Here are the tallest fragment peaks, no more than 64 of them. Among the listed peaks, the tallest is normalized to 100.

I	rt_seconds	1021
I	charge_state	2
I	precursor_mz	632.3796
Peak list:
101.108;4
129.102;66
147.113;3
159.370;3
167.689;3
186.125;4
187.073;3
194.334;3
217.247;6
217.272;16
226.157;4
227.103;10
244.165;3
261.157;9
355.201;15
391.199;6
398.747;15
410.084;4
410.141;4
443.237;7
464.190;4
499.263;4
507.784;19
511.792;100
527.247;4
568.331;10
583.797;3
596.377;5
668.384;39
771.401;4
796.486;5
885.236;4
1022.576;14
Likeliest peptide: KLPEKPKPNGR
Chance of being right: 98%
Modifications: none; Elemental formula: C56H98N18O15; Explained intensity: 57%; Protein: Protein LYRIC (Mtdh, Q80WJ7); Protein positions: 120-130
What each peak is: a1 at 101.108, internal-KP at 226.157, internal-PE at 227.103, internal-PEK at 355.201, y7(2+) at 398.747, y4 at 443.237, y9(2+) at 511.792, y10(2+) at 568.331, b5 at 596.377, y6 at 668.384, y7 at 796.486, y9 at 1022.576

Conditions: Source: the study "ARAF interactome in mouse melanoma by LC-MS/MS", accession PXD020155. Organism(s): Mus musculus. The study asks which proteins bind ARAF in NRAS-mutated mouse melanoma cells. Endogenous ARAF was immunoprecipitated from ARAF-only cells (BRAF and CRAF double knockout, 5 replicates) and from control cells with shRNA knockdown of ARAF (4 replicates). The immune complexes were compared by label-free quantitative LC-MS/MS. Sample details: strain: NRAS-mutated mouse melanoma cells; material: cultured melanoma cells; medium: HAM F-12 with 10% fetal bovine serum; extract: anti-ARAF immunoprecipitation, on-bead tryptic digest. The digesting enzyme was trypsin. Acquisition: HCD on Q Exactive HF-X.